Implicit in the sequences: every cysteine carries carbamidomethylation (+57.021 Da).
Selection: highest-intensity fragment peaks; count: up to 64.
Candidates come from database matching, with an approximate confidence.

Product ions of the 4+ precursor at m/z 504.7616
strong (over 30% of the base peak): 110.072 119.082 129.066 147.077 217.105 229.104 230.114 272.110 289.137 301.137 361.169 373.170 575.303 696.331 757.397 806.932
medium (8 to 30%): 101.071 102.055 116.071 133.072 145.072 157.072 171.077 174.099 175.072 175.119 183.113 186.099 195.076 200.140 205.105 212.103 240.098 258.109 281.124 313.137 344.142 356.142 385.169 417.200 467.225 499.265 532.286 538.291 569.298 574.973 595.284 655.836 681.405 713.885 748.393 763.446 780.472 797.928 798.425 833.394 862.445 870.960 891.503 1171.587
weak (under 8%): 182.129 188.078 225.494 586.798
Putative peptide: SSTQVSVRPLQHTQYER
Probability: 99%
Modifications: none
Matched intensity: 50%
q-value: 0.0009
Protein: Dolichyl-diphosphooligosaccharide--protein glycosyltransferase 48 kDa subunit (Ddost, O54734)
Measured neutral mass: 2015.017 Da
Specificity: one end was not made by the enzyme
Ions assigned: 101.071: Imm-Q | 102.055: Imm-E | 110.072: Imm-H | 147.077: a2 | 175.072: b2 | 175.119: y1 | 212.103: internal TQ-H2O | 230.114: internal TQ | 258.109: b3-H2O | 289.137: y4-H2O++ | 417.200: y6++ | 467.225: y3 | 538.291: y13+++ | 595.284: y4 | 655.836: y10-NH3++ | 696.331: y5 | 713.885: y11++ | 748.393: y12-H2O++ | 757.397: y12++ | 797.928: y13-H2O++ | 798.425: y13-NH3++ | 806.932: y13++ | 833.394: y6 | 862.445: y14-NH3++ | 870.960: y14++ | 1171.587: y9

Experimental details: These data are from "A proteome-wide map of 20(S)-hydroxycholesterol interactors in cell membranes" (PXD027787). The sample under study is from Mus musculus. The sample: strain: NIH3T3; material: cell lysate; extract: biotinylated 20(S)-hydroxycholesterol probe pulldown. Protein digestion was performed with trypsin. Fragmentation method: HCD.